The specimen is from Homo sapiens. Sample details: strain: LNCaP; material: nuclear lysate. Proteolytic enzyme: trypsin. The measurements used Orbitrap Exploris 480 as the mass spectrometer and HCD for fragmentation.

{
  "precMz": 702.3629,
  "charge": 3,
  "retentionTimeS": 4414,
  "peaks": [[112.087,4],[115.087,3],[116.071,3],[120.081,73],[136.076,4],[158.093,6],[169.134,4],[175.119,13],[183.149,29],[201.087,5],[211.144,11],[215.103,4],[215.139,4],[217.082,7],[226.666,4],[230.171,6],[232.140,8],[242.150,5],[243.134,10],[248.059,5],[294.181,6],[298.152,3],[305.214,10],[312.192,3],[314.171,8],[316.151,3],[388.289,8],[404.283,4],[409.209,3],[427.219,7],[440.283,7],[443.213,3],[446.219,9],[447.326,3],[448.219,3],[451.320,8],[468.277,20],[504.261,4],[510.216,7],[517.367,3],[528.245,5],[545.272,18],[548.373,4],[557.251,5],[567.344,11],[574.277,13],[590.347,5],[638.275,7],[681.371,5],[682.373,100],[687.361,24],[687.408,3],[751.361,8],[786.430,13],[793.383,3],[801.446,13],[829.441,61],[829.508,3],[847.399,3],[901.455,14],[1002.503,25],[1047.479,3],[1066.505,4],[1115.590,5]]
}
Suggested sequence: [TMTpro]-YVDFPITDVLQM[Oxidation]MGR - 0.70; else [TMTpro]-YVDFPITDVLQMM[Oxidation]GR - 0.30
Protein match: Activating signal cointegrator 1 complex subunit 3 (ASCC3, Q8N3C0)
Location: 1675-1689
Protein's organism: Homo sapiens
Precursor neutral mass: 2104.067 Da
Identified fragments for the leading candidate: {"imm R-NH3": 112.087, "imm F": 120.081, "imm Y": 136.076, "y1-NH3": 158.093, "y1": 175.119, "PI-CO internal": 183.149, "PI internal": 211.144, "VD internal": 215.103, "IT internal": 215.139, "TD internal": 217.082, "y2": 232.140, "LQ internal": 242.150, "PIT-H2O internal": 294.181, "whole tag": 305.214, "PIT internal": 312.192, "TDV internal": 316.151, "PITD internal": 427.219, "a1": 440.283, "y4-CH4SO": 446.219, "b1": 468.277, "y4": 510.216, "b2": 567.344, "y5-CH4SO": 574.277, "y5": 638.275, "b3": 682.373, "y6-CH4SO": 687.361, "y6": 751.361, "y7-CH4SO": 786.430, "a4": 801.446, "b4": 829.441, "y8-CH4SO": 901.455, "y9-CH4SO": 1002.503, "y9": 1066.505, "y10-CH4SO": 1115.590}